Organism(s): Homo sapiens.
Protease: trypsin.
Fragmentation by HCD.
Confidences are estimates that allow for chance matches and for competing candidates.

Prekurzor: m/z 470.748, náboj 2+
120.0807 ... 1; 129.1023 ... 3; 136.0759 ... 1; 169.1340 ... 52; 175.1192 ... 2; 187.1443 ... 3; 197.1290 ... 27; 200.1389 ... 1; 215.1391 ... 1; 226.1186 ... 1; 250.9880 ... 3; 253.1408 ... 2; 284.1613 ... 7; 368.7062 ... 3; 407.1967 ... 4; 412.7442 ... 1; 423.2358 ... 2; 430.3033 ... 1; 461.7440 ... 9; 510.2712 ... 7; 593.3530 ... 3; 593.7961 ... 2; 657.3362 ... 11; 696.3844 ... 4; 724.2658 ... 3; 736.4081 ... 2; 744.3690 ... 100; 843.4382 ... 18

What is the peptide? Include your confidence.
PVSFSTFR (0.99)

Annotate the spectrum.
* 175.12 = y1
* 423.24 = y3
* 510.27 = y4
* 657.34 = y5
* 744.37 = y6
* 843.44 = y7
* 197.13 = b2
* 284.16 = b3
* 169.13 = a2
* 461.74 = prec-18^2
* 120.08 = Imm-F

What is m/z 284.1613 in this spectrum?
The peak at m/z 284.1613 is b3: the first 3 residues (PVS), charge 1+.

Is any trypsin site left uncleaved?
It has none.

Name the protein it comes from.
LHFPL tetraspan subfamily member 1 protein (LHFPL1, Q86WI0), residues 41 to 48.